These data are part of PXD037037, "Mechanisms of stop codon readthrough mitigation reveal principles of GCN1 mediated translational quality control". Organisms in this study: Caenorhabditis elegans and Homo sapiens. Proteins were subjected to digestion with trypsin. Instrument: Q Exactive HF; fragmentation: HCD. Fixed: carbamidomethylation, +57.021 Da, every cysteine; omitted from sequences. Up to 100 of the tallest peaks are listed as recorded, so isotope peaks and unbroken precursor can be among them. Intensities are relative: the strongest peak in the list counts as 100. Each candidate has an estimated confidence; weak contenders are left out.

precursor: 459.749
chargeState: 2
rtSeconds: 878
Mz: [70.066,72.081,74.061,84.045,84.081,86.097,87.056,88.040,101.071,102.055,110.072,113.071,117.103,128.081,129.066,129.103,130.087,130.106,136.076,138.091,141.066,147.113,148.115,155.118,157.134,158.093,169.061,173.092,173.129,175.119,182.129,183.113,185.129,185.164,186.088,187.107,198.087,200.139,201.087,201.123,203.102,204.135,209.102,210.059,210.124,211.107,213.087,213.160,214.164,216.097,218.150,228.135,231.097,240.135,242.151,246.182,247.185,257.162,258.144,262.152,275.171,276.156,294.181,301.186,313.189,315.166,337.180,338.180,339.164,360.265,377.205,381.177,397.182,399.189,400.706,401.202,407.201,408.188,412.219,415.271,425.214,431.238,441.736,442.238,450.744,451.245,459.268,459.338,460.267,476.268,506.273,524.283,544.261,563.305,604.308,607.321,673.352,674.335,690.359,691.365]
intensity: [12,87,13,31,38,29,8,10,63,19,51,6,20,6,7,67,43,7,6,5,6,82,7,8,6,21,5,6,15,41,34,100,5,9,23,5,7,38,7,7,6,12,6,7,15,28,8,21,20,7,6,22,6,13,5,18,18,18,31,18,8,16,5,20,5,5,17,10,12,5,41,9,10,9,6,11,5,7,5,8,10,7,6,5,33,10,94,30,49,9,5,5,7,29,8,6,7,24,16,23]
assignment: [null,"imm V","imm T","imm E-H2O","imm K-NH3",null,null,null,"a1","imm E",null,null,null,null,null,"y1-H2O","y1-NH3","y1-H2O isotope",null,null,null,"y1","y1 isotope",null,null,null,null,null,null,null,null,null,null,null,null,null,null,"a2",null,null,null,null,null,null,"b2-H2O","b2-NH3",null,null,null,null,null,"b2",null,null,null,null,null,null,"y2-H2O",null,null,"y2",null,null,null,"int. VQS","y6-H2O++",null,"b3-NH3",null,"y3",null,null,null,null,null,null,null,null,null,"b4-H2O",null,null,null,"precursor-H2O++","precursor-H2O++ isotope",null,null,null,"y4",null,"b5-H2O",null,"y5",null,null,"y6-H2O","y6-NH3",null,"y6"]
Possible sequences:
- QVQSVTEK	firm
Modifications: none; Calculated monoisotopic mass: 917.4818 Da; Matched intensity: 45%; Backbone bonds with an ion: 6 of 7; Source protein: Putative syntaxin-2 (syx-2, Q20574); Protein positions: 106-113; Order not shown by the fragments: Q1-V2